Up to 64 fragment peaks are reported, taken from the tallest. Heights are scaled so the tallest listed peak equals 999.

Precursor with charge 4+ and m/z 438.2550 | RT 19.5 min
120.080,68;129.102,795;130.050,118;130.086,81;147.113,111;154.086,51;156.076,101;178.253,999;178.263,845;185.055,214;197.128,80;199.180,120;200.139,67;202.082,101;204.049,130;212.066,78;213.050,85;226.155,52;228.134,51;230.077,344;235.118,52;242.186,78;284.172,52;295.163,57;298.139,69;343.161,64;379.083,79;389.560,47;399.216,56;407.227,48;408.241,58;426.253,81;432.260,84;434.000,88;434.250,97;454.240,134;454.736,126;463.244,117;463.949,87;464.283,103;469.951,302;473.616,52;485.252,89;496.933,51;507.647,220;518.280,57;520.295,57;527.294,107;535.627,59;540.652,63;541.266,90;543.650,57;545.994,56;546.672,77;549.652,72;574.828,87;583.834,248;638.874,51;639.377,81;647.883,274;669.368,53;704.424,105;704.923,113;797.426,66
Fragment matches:
129.102,y(1)-H2O
130.086,y(1)-NH3
147.113,y(1)
202.082,a(2)
212.066,b(2)-H2O
213.050,b(2)-NH3
230.077,b(2)
284.172,y(2)
343.161,b(3)
389.560,y(10)+++
399.216,y(7)++
432.260,y(11)+++
434.000,precursor-NH3++++
434.250,precursor-NH3++++ isotope
454.240,y(8)-H2O++
454.736,y(8)-NH3++
463.244,y(8)++
469.951,y(12)+++
507.647,y(13)+++
527.294,y(9)++
541.266,y(4)
574.828,y(10)-H2O++
583.834,y(10)++
638.874,y(11)-H2O++
647.883,y(11)++
669.368,y(5)
704.424,y(12)++
704.923,y(12)++ isotope
797.426,y(7)
Proposed peptides:
1. DNILKIKQGAKEQHK 99%
Formula: C76H132N24O23
Mass error: +0.7 ppm
Share of listed intensity explained: 49%
Backbone bonds with an ion: 11 of 14
From protein: Plexin-D1 (PLXND1, Q9Y4D7)
Protein positions: 262-276
Species: Homo sapiens

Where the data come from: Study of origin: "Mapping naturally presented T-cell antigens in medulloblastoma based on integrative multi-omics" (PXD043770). Sample species: Homo sapiens. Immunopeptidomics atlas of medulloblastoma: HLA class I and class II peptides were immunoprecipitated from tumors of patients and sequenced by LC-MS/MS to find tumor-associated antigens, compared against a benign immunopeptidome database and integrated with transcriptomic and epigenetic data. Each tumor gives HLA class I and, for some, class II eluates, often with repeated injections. The sample: material: brain tumor tissue; clinical group: medulloblastoma; extract: HLA class II immunoprecipitation (Tü39 and L243). No digest: the peptides were measured without adding a protease. Instrument: Orbitrap Fusion Lumos; fragmentation: HCD.